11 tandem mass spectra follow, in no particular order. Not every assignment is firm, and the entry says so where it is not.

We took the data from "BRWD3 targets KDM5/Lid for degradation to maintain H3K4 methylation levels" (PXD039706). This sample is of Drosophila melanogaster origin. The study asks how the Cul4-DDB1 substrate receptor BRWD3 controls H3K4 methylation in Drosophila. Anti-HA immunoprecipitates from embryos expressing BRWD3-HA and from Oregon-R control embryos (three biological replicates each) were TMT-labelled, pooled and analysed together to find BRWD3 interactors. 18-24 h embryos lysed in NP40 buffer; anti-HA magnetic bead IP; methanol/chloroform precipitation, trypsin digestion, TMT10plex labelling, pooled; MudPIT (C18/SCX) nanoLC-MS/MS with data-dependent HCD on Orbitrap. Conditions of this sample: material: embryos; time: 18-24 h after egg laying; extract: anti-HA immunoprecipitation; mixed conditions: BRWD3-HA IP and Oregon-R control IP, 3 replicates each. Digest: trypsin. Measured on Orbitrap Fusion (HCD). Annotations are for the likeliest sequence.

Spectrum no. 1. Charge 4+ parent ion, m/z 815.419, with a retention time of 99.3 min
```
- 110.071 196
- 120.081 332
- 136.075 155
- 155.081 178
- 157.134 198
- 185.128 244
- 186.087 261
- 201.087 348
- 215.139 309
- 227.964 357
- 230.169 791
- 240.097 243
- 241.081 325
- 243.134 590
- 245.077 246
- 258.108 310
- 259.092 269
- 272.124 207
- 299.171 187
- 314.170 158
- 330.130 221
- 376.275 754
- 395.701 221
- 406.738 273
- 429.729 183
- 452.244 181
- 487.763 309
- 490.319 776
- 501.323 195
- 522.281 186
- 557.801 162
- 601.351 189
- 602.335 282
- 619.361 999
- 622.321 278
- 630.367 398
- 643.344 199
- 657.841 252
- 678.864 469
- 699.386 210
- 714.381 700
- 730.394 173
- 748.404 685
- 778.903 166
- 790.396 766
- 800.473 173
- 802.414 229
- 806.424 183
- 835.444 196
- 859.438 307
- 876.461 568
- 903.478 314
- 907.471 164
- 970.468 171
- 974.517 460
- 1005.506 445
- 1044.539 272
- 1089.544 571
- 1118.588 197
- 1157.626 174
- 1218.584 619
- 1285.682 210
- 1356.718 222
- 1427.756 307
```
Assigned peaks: 376.28 (y1 +K[+229.1629]), 490.32 (y2 +N), 619.36 (y3 +E), 748.40 (y4 +E), 876.46 (y5 +Q), 1005.51 (y6 +E), 1118.59 (y7 +L), 243.13 (b2 +LE), 314.17 (b3 +A), 800.47 (b5 +EK[+229.1629]), 1044.54 (b7 +DE), 1157.63 (b8 +L), 1285.68 (b9 +Q), 643.34 (b9++), 1356.72 (b10 +A), 678.86 (b10++), 1427.76 (b11 +A), 714.38 (b11++), 835.44 (b13++ +LE), 601.35 (y3-H2O), 602.34 (y3-NH3), 730.39 (y4-H2O), 859.44 (y5-NH3), 429.73 (y5-H2O++), 622.32 (y9-NH3++), 215.14 (a2), 157.13 (internal AL-CO), 185.13 (internal AL), 201.09 (internal EA), 240.10 (internal EQ-H2O), 241.08 (internal EE-H2O), 245.08 (internal DE), 258.11 (internal EQ), 259.09 (internal EE), 272.12 (internal AEA), 330.13 (internal EAE), 230.17 (whole tag)
ID: LEAEK[+229.1629]DELQAALEEAEAALEQEENK[+229.1629] (0.99)
Elemental formula: C133[13C]8H230N32[15N]2O53 | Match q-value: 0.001

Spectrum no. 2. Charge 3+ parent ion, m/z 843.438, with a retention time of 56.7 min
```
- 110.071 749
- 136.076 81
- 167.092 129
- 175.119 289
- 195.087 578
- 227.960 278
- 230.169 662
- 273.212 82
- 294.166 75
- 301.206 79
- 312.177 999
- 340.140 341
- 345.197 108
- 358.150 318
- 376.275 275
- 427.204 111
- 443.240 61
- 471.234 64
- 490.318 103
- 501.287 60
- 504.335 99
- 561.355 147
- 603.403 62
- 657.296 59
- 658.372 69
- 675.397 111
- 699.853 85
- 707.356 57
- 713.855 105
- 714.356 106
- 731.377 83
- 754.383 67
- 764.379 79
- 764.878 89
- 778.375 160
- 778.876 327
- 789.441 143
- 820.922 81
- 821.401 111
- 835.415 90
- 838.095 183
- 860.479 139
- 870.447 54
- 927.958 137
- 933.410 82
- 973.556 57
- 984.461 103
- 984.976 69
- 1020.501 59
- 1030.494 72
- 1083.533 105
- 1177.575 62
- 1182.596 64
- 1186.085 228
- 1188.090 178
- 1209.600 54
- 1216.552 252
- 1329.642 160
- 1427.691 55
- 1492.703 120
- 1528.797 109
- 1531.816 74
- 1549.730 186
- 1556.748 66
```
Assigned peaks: 376.28 (y1 +K[+229.1629]), 490.32 (y2 +N), 561.36 (y3 +A), 675.40 (y4 +N), 789.44 (y5 +N), 860.48 (y6 +A), 973.56 (y7 +I), 301.21 (b1 +[+229.1629]-A), 501.29 (b3 +AE), 731.38 (b5 +TE), 713.86 (b11++), 778.38 (b12++ +E), 658.37 (y4-NH3), 1209.60 (b9-NH3), 273.21 (a1), 230.17 (whole tag), 714.36 (b11++ iso1)
ID: [+229.1629]-AAETERD[-18.0106]ELAEEIANNANK[+229.1629] (0.50); alternatively [+229.1629]-AAETERDE[-18.0106]LAEEIANNANK[+229.1629] (0.20); alternatively [+229.1629]-AAETERDELAE[-18.0106]EIANNANK[+229.1629] (0.10); alternatively something else (0.20)
Same sequence; the site is what is uncertain.

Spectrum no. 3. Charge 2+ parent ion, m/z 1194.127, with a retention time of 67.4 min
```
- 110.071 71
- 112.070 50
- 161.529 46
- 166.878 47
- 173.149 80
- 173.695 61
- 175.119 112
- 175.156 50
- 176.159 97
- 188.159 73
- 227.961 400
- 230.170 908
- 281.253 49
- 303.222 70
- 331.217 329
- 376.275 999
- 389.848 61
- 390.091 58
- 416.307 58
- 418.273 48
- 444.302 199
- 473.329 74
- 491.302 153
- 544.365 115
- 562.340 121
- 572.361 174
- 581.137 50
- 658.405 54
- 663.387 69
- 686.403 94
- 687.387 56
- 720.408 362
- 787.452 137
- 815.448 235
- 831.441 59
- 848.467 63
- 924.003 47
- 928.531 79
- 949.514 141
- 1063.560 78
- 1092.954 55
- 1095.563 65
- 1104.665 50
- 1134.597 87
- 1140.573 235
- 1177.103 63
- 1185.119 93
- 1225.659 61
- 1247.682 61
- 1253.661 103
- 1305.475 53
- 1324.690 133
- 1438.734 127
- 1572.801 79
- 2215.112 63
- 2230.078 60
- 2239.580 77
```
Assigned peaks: 376.28 (y1 +K[+229.1629]), 491.30 (y2 +D), 562.34 (y3 +A), 663.39 (y4 +T), 720.41 (y5 +G), 848.47 (y6 +Q), 949.51 (y7 +T), 1063.56 (y8 +N), 1134.60 (y9 +A), 1247.68 (y10 +L), 1572.80 (y13 +LD[-18.0106]D), 331.22 (b1 +[+229.1629]-T), 444.30 (b2 +L), 572.36 (b3 +Q), 686.40 (b4 +N), 815.45 (b5 +E), 928.53 (b6 +L), 1140.57 (b8 +D[-18.0106]D), 1253.66 (b9 +L), 1324.69 (b10 +A), 1438.73 (b11 +N), 831.44 (y6-NH3), 303.22 (a1), 416.31 (a2), 544.37 (a3), 658.41 (a4), 787.45 (a5), 1225.66 (a9), 1185.12 (prec-H2O++), 230.17 (whole tag)
ID: [+229.1629]-TLQNELD[-18.0106]DLANTQGTADK[+229.1629] (0.45); alternatively [+229.1629]-TLQNELDD[-18.0106]LANTQGTADK[+229.1629] (0.45)
Same sequence; the site is what is uncertain.
From protein: Myosin heavy chain, non-muscle (zip, Q99323) | Protein positions: 1592-1609

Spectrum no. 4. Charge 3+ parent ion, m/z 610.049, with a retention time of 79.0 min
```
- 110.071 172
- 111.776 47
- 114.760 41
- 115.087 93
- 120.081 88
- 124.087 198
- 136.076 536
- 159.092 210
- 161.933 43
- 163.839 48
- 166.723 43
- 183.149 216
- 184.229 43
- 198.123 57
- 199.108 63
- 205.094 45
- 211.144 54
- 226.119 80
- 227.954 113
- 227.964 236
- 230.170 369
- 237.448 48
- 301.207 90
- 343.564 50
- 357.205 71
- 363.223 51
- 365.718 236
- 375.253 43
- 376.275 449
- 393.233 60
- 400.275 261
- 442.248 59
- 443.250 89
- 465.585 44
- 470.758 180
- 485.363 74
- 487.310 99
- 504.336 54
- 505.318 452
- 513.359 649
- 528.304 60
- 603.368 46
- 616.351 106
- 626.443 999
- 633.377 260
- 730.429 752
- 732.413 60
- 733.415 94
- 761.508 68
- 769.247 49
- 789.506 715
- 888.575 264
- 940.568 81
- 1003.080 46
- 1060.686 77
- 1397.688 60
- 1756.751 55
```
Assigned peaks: 376.28 (y1 +K[+229.1629]), 505.32 (y2 +Q[+0.9840]), 633.38 (y3 +Q), 730.43 (y4 +P), 365.72 (y4++), 940.57 (y6 +PI), 301.21 (b1 +[+229.1629]-A), 400.28 (b2 +V), 513.36 (b3 +I), 626.44 (b4 +I), 789.51 (b5 +Y), 888.58 (b6 +V), 487.31 (y2-H2O), 616.35 (y3-NH3), 357.21 (y4-NH3++), 485.36 (a3), 761.51 (a5), 183.15 (internal PI-CO), 198.12 (internal PQ-CO), 211.14 (internal PI), 226.12 (internal PQ), 136.08 (Y immonium), 230.17 (whole tag)
ID: [+229.1629]-AVIIYVPIPQQ[+0.9840]K[+229.1629] (0.95); alternatively [+229.1629]-AVIIYVPIPQ[+0.9840]QK[+229.1629] (0.05)
Same sequence; the site is what is uncertain.
Elemental formula: C82[13C]8H148N16[15N]2O21 | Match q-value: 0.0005

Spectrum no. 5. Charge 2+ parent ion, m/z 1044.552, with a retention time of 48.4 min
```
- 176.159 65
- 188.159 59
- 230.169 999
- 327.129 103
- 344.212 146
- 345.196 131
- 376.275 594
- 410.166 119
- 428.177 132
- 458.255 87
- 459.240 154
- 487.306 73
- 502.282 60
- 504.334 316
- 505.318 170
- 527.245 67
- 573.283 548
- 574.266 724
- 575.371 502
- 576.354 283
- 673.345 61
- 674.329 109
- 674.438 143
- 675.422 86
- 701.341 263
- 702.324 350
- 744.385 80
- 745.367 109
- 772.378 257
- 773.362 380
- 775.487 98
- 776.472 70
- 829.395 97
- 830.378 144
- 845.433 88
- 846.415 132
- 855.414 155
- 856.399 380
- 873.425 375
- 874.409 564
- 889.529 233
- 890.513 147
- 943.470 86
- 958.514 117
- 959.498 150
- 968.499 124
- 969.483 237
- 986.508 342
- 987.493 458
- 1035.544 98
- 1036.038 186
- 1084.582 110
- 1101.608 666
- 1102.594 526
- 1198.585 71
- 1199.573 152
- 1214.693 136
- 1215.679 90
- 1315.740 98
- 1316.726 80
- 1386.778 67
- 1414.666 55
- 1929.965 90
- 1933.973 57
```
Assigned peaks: 376.28 (y1 +K[+229.1629]), 504.33 (y2 +Q), 575.37 (y3 +A), 674.44 (y4 +V), 775.49 (y5 +T), 889.53 (y6 +N), 1101.61 (y8 +PD), 1214.69 (y9 +L), 1315.74 (y10 +T), 1386.78 (y11 +A), 345.20 (b1 +[+229.1629]-N[+0.9840]), 459.24 (b2 +N), 574.27 (b3 +D), 702.32 (b4 +Q), 773.36 (b5 +A), 874.41 (b6 +T), 987.49 (b7 +L), 1199.57 (b9 +PD), 1414.67 (b11 +NT), 487.31 (y2-NH3), 1084.58 (y8-NH3), 856.40 (b6-H2O), 969.48 (b7-H2O), 674.33 (a4), 745.37 (a5), 846.42 (a6), 959.50 (a7), 1035.54 (prec-H2O++), 1036.04 (prec-NH3++), 327.13 (internal PDN), 428.18 (internal PDNT), 527.25 (internal PDNTV), 230.17 (whole tag)
ID: [+229.1629]-N[+0.9840]NDQATLPDNTVAQK[+229.1629] (0.50); alternatively [+229.1629]-NN[+0.9840]DQATLPDNTVAQK[+229.1629] (0.35); alternatively [+229.1629]-NNDQ[+0.9840]ATLPDNTVAQK[+229.1629] (0.10)
Same sequence; the site is what is uncertain.

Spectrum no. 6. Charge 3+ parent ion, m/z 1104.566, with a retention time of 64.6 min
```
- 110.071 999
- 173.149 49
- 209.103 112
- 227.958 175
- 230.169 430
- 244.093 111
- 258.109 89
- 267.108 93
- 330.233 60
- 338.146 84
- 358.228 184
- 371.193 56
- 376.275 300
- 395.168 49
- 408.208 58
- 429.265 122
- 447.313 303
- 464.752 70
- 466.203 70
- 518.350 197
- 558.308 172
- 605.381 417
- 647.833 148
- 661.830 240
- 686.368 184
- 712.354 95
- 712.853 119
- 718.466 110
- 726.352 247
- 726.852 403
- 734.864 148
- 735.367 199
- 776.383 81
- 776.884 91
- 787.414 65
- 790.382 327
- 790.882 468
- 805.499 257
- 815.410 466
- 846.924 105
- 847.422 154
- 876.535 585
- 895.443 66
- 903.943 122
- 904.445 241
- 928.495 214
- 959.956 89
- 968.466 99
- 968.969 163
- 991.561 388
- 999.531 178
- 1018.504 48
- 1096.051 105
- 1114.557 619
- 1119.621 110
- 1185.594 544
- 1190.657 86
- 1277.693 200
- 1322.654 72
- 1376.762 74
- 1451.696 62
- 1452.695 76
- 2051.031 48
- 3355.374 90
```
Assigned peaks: 376.28 (y1 +K[+229.1629]), 447.31 (y2 +A), 518.35 (y3 +A), 605.38 (y4 +S), 718.47 (y5 +I), 805.50 (y6 +S), 876.54 (y7 +A), 991.56 (y8 +N[+0.9840]), 1119.62 (y9 +Q), 1190.66 (y10 +A), 1277.69 (y11 +S), 1376.76 (y12 +V), 358.23 (b1 +[+229.1629]-Q), 429.27 (b2 +A), 558.31 (b3 +E), 686.37 (b4 +Q), 815.41 (b5 +E), 928.50 (b6 +L), 999.53 (b7 +A), 1114.56 (b8 +D), 1185.59 (b9 +A), 1322.65 (b10 +H), 661.83 (b10++), 1451.70 (b11 +E), 726.35 (b11++), 790.38 (b12++ +Q), 846.92 (b13++ +L), 903.94 (b14++ +N), 968.47 (b15++ +E), 959.96 (b15-NH3++), 330.23 (a1), 787.41 (a5), 209.10 (internal AH), 244.09 (internal NE), 258.11 (internal EQ), 267.11 (internal HE), 338.15 (internal AHE), 371.19 (internal QEL), 395.17 (internal HEQ), 466.20 (internal AHEQ), 110.07 (H immonium), 230.17 (whole tag), 726.85 (b11++ iso1), 790.88 (b12++ iso1), 847.42 (b13++ iso1), 904.45 (b14++ iso1), 968.97 (b15++ iso1), 1452.70 (b11 iso1)
ID: [+229.1629]-QAEQELADAHEQLNEVSAQN[+0.9840]ASISAAK[+229.1629] (0.98)
Elemental formula: C133[13C]8H229N37[15N]2O52 | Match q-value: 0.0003

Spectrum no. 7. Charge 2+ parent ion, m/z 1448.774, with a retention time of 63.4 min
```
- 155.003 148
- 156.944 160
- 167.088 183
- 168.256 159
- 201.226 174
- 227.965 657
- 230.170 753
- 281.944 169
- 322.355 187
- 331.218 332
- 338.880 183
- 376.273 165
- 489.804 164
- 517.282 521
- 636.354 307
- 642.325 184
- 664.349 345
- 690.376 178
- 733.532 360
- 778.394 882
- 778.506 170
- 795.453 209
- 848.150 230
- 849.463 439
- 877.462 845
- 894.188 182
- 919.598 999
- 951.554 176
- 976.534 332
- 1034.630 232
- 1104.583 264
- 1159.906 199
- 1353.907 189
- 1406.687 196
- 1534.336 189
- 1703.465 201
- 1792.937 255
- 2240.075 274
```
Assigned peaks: 376.27 (y1 +K[+229.1629]), 733.53 (y2 +K[+229.1629]), 919.60 (y4 +GE), 1034.63 (y5 +D), 331.22 (b1 +[+229.1629]-T), 517.28 (b3 +GE), 664.35 (b4 +F), 778.39 (b5 +N), 877.46 (b6 +V), 976.53 (b7 +V), 1104.58 (b8 +Q), 636.35 (a4), 849.46 (a6), 230.17 (whole tag)
ID: [+229.1629]-TGEFNVVQAETNINDDGEK[+229.1629]K[+229.1629] as its M+1 isotope (0.95)
Elemental formula: C116[13C]12H206N29[15N]3O43 | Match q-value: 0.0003 | From protein: GEO09167p1 (Nph, Q9VAC4) | Protein positions: 49-68

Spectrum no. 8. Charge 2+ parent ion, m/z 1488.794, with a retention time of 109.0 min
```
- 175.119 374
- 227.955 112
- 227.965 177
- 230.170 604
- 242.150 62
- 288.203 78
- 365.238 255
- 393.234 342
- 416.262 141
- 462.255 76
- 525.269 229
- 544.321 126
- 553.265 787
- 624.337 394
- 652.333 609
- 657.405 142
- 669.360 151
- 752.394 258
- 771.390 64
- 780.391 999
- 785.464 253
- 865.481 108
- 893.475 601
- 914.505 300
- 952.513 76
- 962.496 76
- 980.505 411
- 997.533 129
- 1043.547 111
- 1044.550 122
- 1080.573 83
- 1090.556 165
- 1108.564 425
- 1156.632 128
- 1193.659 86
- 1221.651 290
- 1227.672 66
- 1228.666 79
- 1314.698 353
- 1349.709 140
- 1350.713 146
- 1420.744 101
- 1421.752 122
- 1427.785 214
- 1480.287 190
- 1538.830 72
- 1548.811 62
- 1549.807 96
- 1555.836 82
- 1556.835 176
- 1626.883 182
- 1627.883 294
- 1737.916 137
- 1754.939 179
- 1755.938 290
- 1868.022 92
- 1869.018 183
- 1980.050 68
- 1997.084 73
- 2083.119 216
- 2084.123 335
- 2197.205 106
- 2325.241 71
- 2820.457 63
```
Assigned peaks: 175.12 (y1 +R), 288.20 (y2 +I), 416.26 (y3 +Q), 544.32 (y4 +Q), 657.41 (y5 +L), 785.46 (y6 +Q), 914.51 (y7 +E), 1043.55 (y8 +E), 1156.63 (y9 +L), 1227.67 (y10 +A), 1314.70 (y11 +S), 1427.79 (y12 +I), 1555.84 (y13 +Q), 1626.88 (y14 +A), 1754.94 (y15 +Q), 1868.02 (y16 +I), 2083.12 (y18 +SQ), 393.23 (b1 +[+229.1629]-Y), 553.27 (b2 +C[+57.0215]), 652.33 (b3 +V), 780.39 (b4 +Q), 893.48 (b5 +L), 980.51 (b6 +S), 1108.56 (b7 +Q), 1221.65 (b8 +I), 1349.71 (b9 +Q), 1420.74 (b10 +A), 1548.81 (b11 +Q), 1538.83 (y13-NH3), 1737.92 (y15-NH3), 962.50 (b6-H2O), 1090.56 (b7-H2O), 365.24 (a1), 525.27 (a2), 624.34 (a3), 752.39 (a4), 865.48 (a5), 952.51 (a6), 1080.57 (a7), 1193.66 (a8), 242.15 (internal QL), 230.17 (whole tag), 1044.55 (y8 iso1), 1228.67 (y10 iso1), 1350.71 (b9 iso1), 1421.75 (b10 iso1), 1549.81 (b11 iso1), 1556.84 (y13 iso1), 1627.88 (y14 iso1), 1755.94 (y15 iso1), 1869.02 (y16 iso1), 2084.12 (y18 iso1)
ID: [+229.1629]-YC[+57.0215]VQLSQIQAQISALEEQLQQIR as its M+1 isotope (0.90)
Elemental formula: C126[13C]4H216N35[15N]O41S | From protein: Keratin, type I cytoskeletal 10 (KRT10, P13645) | Protein positions: 400-422

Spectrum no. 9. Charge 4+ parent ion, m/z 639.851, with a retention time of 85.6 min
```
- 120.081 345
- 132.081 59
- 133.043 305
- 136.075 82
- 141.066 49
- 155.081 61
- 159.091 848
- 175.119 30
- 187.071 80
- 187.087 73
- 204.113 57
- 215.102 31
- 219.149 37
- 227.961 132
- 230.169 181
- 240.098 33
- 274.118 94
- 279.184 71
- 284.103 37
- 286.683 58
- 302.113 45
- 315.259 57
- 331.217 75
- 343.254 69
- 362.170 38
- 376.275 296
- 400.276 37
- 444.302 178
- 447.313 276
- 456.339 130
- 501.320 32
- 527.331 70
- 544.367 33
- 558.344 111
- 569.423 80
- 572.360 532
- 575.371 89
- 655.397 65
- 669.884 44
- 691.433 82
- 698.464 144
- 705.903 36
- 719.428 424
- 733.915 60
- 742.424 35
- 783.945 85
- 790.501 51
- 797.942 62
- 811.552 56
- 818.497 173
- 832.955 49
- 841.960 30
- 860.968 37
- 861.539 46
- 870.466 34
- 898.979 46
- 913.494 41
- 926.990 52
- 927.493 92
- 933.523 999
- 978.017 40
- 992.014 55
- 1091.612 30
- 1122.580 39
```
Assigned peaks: 376.28 (y1 +K[+229.1629]), 447.31 (y2 +A), 575.37 (y3 +Q), 343.25 (b1 +[+229.1629]-L), 456.34 (b2 +L), 569.42 (b3 +I), 698.46 (b4 +E), 811.55 (b5 +I), 669.88 (b9++), 733.92 (b11++ +AG), 797.94 (b12++ +Q), 926.99 (b16++), 558.34 (y3-NH3), 860.97 (b14-H2O++), 315.26 (a1), 120.08 (F immonium), 230.17 (whole tag), 927.49 (b16++ iso1)
ID: [+229.1629]-LLIEIFADH[+57.0215]AGQSGGGEQAK[+229.1629] (0.70); alternatively something else (0.30)

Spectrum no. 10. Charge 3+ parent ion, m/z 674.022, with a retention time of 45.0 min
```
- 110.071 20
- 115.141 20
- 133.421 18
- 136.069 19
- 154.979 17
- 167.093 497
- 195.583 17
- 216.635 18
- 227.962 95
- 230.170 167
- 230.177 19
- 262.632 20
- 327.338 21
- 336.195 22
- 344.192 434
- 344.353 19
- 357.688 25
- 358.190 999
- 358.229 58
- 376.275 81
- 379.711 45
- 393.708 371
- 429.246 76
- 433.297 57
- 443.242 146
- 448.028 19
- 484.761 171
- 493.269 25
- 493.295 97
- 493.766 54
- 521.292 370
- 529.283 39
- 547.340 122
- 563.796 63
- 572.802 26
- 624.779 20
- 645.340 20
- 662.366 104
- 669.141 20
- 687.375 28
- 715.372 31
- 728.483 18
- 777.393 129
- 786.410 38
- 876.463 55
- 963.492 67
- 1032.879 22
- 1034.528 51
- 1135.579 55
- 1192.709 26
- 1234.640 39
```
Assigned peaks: 376.28 (y1 +K[+229.1629]), 433.30 (y2 +G), 547.34 (y3 +N), 662.37 (y4 +D), 777.39 (y5 +D), 876.46 (y6 +V), 963.49 (y7 +S), 1034.53 (y8 +A), 1135.58 (y9 +T), 1234.64 (y10 +V), 358.23 (b2 +[+229.1629]-AG), 521.29 (b3 +Y), 715.37 (b4 +H[+57.0215]), 358.19 (b4++), 786.41 (b5 +A), 393.71 (b5++), 443.24 (b6++ +V), 493.77 (b7++ +T), 529.28 (b8++ +A), 572.80 (b9++ +S), 645.34 (y4-NH3), 484.76 (b7-H2O++), 563.80 (b9-H2O++), 493.30 (a3), 687.38 (a4), 110.07 (H immonium), 230.17 (whole tag)
ID: [+229.1629]-AGYH[+57.0215]AVTASVDDNGK[+229.1629] (0.90)
Elemental formula: C81[13C]8H140N22[15N]2O29 | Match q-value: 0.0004 | From protein: Fondue, isoform B (fon, Q9VIX7) | Protein positions: 555-569

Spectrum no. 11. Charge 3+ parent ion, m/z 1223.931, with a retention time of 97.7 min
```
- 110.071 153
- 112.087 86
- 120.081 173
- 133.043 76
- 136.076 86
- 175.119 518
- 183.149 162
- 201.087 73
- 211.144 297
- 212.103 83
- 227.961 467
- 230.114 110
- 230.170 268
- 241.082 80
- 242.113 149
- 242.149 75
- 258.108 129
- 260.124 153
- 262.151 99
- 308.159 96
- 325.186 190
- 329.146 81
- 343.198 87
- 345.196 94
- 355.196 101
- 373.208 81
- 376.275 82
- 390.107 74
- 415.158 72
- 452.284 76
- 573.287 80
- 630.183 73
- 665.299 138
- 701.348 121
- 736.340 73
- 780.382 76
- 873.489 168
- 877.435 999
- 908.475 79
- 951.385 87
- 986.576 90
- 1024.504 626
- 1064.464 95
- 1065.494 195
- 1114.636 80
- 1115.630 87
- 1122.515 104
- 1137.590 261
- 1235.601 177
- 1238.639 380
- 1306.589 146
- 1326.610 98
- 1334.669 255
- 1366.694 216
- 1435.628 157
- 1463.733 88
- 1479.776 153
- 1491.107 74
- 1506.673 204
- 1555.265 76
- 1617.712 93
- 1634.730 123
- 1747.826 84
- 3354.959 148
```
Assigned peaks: 175.12 (y1 +R), 780.38 (y8), 877.44 (y9 +P), 1024.50 (y10 +F), 1137.59 (y11 +L), 1238.64 (y12 +T), 1366.69 (y13 +Q), 1479.78 (y14 +L), 415.16 (b4), 665.30 (b6 +LH), 736.34 (b7 +A), 1065.49 (b10 +SLE), 1122.52 (b11 +G), 1235.60 (b12 +L), 1334.67 (b13 +V), 183.15 (internal PL-CO), 211.14 (internal PL), 212.10 (internal NP), 230.11 (internal QT), 242.11 (internal PSG), 242.15 (internal LQ), 258.11 (internal QE), 325.19 (internal NPL), 329.15 (internal PSGS), 343.20 (internal LQT), 390.11 (internal C[+57.0215]DN), 452.28 (internal PLLQ), 110.07 (H immonium), 112.09 (R-NH3 immonium), 120.08 (F immonium), 133.04 (C(cam) immonium)
ID: NNDALHASLEGLVQEC[+57.0215]DNPLLQTLFPSGSSTSVR (0.90)
Elemental formula: C155H249N45O56S | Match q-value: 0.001 | From protein: Myosin heavy chain 95F (jar, Q01989) | Protein positions: 597-630